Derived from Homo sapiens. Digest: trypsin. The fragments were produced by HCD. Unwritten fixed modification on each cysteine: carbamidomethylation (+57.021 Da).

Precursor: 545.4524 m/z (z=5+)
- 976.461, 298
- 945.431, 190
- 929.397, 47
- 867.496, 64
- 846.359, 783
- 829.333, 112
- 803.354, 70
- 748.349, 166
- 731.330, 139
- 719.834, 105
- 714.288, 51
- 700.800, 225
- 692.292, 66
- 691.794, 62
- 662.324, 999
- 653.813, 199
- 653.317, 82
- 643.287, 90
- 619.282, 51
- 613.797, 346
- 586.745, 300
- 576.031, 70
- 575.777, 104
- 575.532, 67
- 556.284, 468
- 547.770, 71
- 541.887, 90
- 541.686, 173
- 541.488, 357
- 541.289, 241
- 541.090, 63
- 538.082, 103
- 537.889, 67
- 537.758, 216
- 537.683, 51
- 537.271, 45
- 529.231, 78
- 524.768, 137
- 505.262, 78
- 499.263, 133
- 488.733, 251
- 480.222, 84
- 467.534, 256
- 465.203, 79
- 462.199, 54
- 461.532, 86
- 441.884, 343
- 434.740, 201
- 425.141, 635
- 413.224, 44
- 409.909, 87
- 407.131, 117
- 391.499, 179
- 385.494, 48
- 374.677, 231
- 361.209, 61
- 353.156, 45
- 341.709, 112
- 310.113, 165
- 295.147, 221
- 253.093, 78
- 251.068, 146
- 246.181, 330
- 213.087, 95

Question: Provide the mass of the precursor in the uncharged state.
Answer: Applying (m/z − 1.00728) × 5 yields 2722.226 Da.

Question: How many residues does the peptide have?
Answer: Its length is 24 residues.

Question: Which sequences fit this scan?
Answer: N(+0.98)GHDPGRGHQDLDPDNEGELRHTR - 99%

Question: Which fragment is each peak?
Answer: 662.324 = y11 2+, 425.141 = b4, 556.284 = y9 2+, 613.797 = y10 2+, 441.884 = y11 3+, 586.745 = b11 2+, 467.534 = b13 3+, 700.800 = b13 2+, 434.740 = y7 2+, 653.813 = y11-NH3 2+, 391.499 = b11 3+, 310.113 = b3, 499.263 = y8 2+, 407.131 = b4-H2O, 341.709 = y5 2+, 719.834 = y12 2+, 213.087 = internal DP, 643.287 = b12 2+, 480.222 = y12 3+, 653.317 = y11-H2O 2+, 465.203 = b9 2+, 529.231 = b10 2+, 253.093 = internal HD, 505.262 = internal PGRGH, 547.770 = y9-NH3 2+, 692.292 = b13-NH3 2+, 691.794 = b13-H2O 2+, 929.397 = b9, 353.156 = b10 3+, 413.224 = y3

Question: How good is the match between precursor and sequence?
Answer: The mass error is +2.3 ppm, as the calculated m/z is 545.4511.

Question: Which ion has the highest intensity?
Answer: Assignment for m/z 662.324: y11 2+, i.e. the last 11 residues (PDNEGELRHTR), charge 2+.

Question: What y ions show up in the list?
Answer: y3, y5, y7, y8, y9, y10, y11 and y12.

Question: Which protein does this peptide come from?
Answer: Zinc transporter ZIP10 (SLC39A10, Q9ULF5), residues 286 to 309.